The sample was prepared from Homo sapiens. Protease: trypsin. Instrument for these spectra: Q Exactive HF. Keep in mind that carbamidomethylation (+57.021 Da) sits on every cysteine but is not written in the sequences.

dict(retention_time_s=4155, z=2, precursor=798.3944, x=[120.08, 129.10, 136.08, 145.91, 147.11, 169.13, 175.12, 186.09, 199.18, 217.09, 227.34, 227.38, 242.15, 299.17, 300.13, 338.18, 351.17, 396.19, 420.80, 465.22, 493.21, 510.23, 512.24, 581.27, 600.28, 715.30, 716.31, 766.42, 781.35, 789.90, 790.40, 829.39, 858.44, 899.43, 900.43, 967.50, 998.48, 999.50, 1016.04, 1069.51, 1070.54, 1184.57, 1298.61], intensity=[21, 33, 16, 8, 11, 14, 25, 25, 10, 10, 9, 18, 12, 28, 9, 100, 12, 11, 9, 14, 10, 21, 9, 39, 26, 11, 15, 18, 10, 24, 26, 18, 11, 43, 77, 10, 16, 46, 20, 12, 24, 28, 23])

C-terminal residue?
R, arginine.

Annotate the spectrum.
{"175.12": "y1", "338.18": "y2", "600.28": "y4", "715.30": "y5", "899.43": "y7", "998.48": "y8", "1069.51": "y9", "186.09": "b2", "299.17": "b3", "396.19": "b4-NH3", "510.23": "b5-NH3", "581.27": "b6-NH3", "242.15": "int AVA", "300.13": "int NNA", "120.08": "Imm-F", "136.08": "Imm-Y"}

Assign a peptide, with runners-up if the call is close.
QGLNNAVALDFDYR - 99%

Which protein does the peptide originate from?
Prolow-density lipoprotein receptor-related protein 1 (LRP1, Q07954), residues 3054 to 3067.

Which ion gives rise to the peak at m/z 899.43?
Ion y7 is the peak at m/z 899.43: the last 7 residues (ALDFDYR), charge 1+.